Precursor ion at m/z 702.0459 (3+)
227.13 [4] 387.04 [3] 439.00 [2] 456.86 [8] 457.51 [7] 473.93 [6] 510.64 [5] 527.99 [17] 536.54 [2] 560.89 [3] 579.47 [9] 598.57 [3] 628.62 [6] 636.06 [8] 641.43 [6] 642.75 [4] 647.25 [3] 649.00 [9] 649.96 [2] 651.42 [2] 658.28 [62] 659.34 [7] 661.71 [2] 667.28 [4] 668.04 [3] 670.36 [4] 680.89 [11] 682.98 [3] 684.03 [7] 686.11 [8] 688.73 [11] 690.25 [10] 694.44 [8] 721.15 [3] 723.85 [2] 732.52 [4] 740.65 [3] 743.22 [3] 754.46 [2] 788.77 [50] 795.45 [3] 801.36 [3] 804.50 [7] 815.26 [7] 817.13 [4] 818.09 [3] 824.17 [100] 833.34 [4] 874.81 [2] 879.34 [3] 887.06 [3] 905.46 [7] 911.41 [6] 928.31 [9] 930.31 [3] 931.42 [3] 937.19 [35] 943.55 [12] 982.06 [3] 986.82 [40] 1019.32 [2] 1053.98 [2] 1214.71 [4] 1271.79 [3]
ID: ELRDNNYMKIVSLAPEVL
Probability: 0.99
Lower-ranked matches: none
Mass error: +5.9 ppm
Bonds covered: 7 of 17
From protein: Large ribosomal subunit protein uL14 (rplN, A0A2T5IP84)
Location: 105-122
Taxon: Trichococcus patagoniensis
Precursor neutral mass: 2103.116 Da
Order taken from the database: E1-Y7, M8-V11, P15-E16
Fragment matches: 527.99 (y5) | 641.43 (y6) | 905.46 (b7) | 688.73 (b11²⁺) | 732.52 (b12²⁺) | 788.77 (b13²⁺) | 824.17 (b14²⁺) | 937.19 (b16²⁺) | 986.82 (b17²⁺) | 658.28 (b17³⁺) | 928.31 (b16-H2O²⁺)

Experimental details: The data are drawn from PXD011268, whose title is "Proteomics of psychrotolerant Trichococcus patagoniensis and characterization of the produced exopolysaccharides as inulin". The biological material was derived from Trichococcus patagoniensis. The study examines cold adaptation in the psychrotolerant bacterium Trichococcus patagoniensis, which grows best at 30 °C but can grow below 0 °C and produces exopolysaccharide in the cold. Proteomes of cells grown at 0 °C and 30 °C were compared in quadruplicate cultures. Each sample was split into 4 gel slices, and the exopolysaccharide was characterised. The sample: strain: DSM 18806T; material: cells; treatment: growth at 0 °C; extract: French press lysate, in-gel tryptic digest; fraction: gel slice d. Proteolysis: trypsin. Spectra were acquired by CID fragmentation; the instrument was LTQ Orbitrap. Low-resolution MS/MS; allow 0.5 m/z on fragment masses.